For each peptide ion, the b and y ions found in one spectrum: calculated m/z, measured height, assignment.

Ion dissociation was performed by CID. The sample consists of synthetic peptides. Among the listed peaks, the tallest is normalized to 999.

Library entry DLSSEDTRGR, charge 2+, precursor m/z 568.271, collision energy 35
229.118 ... 30 [b2]
232.140 ... 20 [y2]
302.662 ... 30 [y5^2]
316.150 ... 10 [b3]
410.699 ... 30 [y7^2]
454.215 ... 60 [y8^2]
489.289 ... 180 [y4]
510.757 ... 999 [y9^2]
532.225 ... 20 [b5]
604.316 ... 20 [y5]
647.252 ... 30 [b6]
904.401 ... 20 [b8]
961.422 ... 10 [b9]

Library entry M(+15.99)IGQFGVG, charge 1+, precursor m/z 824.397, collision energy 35
261.127 ... 20 [b2]
318.148 ... 20 [b3]
379.198 ... 20 [y4]
446.207 ... 150 [b4]
507.256 ... 20 [y5]
564.278 ... 130 [y6]
593.275 ... 350 [b5]
650.297 ... 130 [b6]
677.362 ... 10 [y7]
749.365 ... 999 [b7]

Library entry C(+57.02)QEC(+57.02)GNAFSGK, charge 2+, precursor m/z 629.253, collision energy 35
204.134 ... 70 [y2]
289.096 ... 244 [b2]
291.166 ... 290 [y3]
418.139 ... 267 [b3]
420.687 ... 35 [y8^2]
438.235 ... 314 [y4]
485.208 ... 12 [y9^2]
509.272 ... 186 [y5]
549.238 ... 35 [y10^2]
578.170 ... 105 [b4]
623.315 ... 46 [y6]
680.336 ... 465 [y7]
749.234 ... 58 [b6]
820.271 ... 81 [b7]
840.367 ... 639 [y8]
967.340 ... 93 [b8]
969.409 ... 999 [y9]
1054.372 ... 46 [b9]
1097.468 ... 12 [y10]
1111.393 ... 35 [b10]

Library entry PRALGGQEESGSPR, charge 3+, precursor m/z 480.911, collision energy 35
252.132 ... 30 [y5^2]
254.161 ... 20 [b2]
272.172 ... 100 [y2]
316.654 ... 20 [y6^2]
340.696 ... 160 [b7^2]
359.204 ... 70 [y3]
381.175 ... 30 [y7^2]
405.217 ... 490 [b8^2]
416.225 ... 380 [y4]
438.282 ... 70 [b4]
445.204 ... 20 [y8^2]
469.738 ... 999 [b9^2]
495.304 ... 40 [b5]
503.257 ... 599 [y5]
513.254 ... 400 [b10^2]
541.765 ... 40 [b11^2]
552.325 ... 40 [b6]
585.281 ... 40 [b12^2]
632.300 ... 270 [y6]
680.384 ... 130 [b7]
761.342 ... 120 [y7]
809.426 ... 80 [b8]
938.469 ... 20 [b9]

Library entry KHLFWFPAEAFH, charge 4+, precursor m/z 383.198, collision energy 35
156.077 ... 150 [y1]
187.595 ... 30 [y3^2]
252.116 ... 90 [y4^2]
263.660 ... 10 [b4^2]
266.161 ... 10 [b2]
303.145 ... 90 [y2]
319.510 ... 490 [b7^3]
336.161 ... 50 [y6^2]
343.189 ... 529 [b8^3]
356.700 ... 30 [b5^2]
374.182 ... 599 [y3]
409.695 ... 50 [y7^2]
430.234 ... 999 [b6^2]
458.905 ... 10 [b11^3]
467.896 ... 30 [y11^3]
478.761 ... 749 [b7^2]
502.735 ... 20 [y8^2]
503.225 ... 889 [y4]
514.279 ... 939 [b8^2]
526.314 ... 20 [b4]
574.262 ... 100 [y5]
578.801 ... 150 [b9^2]
671.315 ... 10 [y6]

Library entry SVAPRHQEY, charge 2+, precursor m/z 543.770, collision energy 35
182.081 ... 40 [y1]
187.108 ... 140 [b2]
258.145 ... 100 [b3]
311.124 ... 20 [y2]
324.682 ... 60 [b6^2]
388.712 ... 110 [b7^2]
415.201 ... 350 [y6^2]
439.182 ... 110 [y3]
450.720 ... 999 [y7^2]
453.233 ... 909 [b8^2]
500.254 ... 40 [y8^2]
511.299 ... 40 [b5]
576.241 ... 30 [y4]
648.358 ... 270 [b6]
732.342 ... 20 [y5]
776.416 ... 150 [b7]
829.395 ... 400 [y6]
900.432 ... 240 [y7]

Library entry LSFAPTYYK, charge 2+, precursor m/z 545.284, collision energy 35
201.123 ... 200 [b2]
310.176 ... 30 [y2]
336.174 ... 30 [y5^2]
348.192 ... 70 [b3]
419.229 ... 250 [b4]
445.226 ... 270 [y7^2]
488.742 ... 30 [y8^2]
671.340 ... 669 [y5]
742.377 ... 350 [y6]
780.393 ... 20 [b7]
889.445 ... 999 [y7]
943.456 ... 20 [b8]
976.477 ... 130 [y8]

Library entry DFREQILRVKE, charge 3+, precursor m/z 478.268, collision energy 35
148.060 ... 75 [y1]
338.656 ... 50 [b5^2]
443.279 ... 75 [y7^2]
529.791 ... 100 [b8^2]
531.325 ... 100 [y4]
548.246 ... 50 [b4]
579.325 ... 75 [b9^2]
585.851 ... 300 [y9^2]
643.372 ... 999 [b10^2]
644.409 ... 350 [y5]
676.305 ... 150 [b5]
757.493 ... 50 [y6]
789.389 ... 50 [b6]

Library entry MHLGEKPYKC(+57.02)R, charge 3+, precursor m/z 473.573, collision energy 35
269.107 ... 410 [b2]
335.150 ... 10 [y2]
362.184 ... 140 [y5^2]
382.191 ... 170 [b3]
426.231 ... 260 [y6^2]
463.245 ... 30 [y3]
490.753 ... 10 [y7^2]
519.263 ... 350 [y8^2]
568.255 ... 80 [b5]
575.805 ... 999 [y9^2]
626.308 ... 30 [y4]
644.335 ... 300 [y10^2]
696.350 ... 20 [b6]
723.361 ... 130 [y5]